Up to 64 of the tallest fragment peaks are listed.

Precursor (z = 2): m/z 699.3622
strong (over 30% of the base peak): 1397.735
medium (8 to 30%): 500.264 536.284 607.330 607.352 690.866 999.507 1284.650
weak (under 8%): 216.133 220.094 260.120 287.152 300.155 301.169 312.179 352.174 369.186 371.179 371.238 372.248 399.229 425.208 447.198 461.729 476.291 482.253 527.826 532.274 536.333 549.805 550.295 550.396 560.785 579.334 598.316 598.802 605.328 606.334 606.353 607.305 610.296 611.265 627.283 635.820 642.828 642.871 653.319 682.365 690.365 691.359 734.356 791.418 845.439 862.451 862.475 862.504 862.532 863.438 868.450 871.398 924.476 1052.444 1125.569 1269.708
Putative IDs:
- IADVHAWENSKK - 0.99
Chemical formula: C62H96N18O19; Monoisotopic mass: 1396.7099 Da; Precursor mass error: -0.0 ppm; Share of listed intensity explained: 65%; Cleavages seen: 8 of 11; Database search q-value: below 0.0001; Measured neutral mass: 1396.710 Da; Order taken from the database: N9-K12
Annotation:
476.291,y4
605.328,y5
791.418,y6
862.451,y7
999.507,y8
500.264,y8²⁺
549.805,y9²⁺
607.305,y10²⁺
1284.650,y11
642.828,y11²⁺
300.155,b3
399.229,b4
536.284,b5
607.330,b6
461.729,b8²⁺
845.439,y7-NH3
598.802,y10-NH3²⁺
579.334,a6
690.365,p-H2O²⁺
690.866,p-NH3²⁺
1397.735,p

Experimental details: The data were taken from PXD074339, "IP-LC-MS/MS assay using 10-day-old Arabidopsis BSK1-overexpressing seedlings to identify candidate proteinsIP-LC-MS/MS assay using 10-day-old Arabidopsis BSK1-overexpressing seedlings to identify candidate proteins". The material is from Arabidopsis thaliana. Recorded for this sample: material: seedlings; time: 10 days; extract: anti-GFP immunoprecipitation. enzyme=trypsin. Fragmentation by CID; spectra measured on timsTOF Pro.